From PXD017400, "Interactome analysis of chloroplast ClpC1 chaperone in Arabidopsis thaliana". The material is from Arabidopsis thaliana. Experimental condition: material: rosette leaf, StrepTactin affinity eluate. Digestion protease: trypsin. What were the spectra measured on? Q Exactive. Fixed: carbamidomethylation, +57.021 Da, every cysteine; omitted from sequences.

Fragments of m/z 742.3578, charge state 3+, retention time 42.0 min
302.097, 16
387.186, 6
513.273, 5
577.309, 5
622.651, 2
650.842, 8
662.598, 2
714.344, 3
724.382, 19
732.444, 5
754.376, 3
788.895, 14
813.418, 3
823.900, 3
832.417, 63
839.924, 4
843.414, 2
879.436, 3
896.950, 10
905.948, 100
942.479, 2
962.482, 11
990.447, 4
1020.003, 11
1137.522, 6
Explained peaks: y5 = 513.273 | y8 = 754.376 | y12++ = 577.309 | y13++ = 650.842 | y14++ = 724.382 | y15++ = 788.895 | y16++ = 832.417 | y17++ = 905.948 | y18++ = 962.482 | y19++ = 1020.003 | b3 = 302.097 | y16-NH3++ = 823.900 | y17-H2O++ = 896.950
Proposed sequence: ADDIFSEFFGVSRPSGPSGPR (very strong)
Modifications: none; Molecular formula: C99H145N27O32; Precursor mass error: -1.5 ppm; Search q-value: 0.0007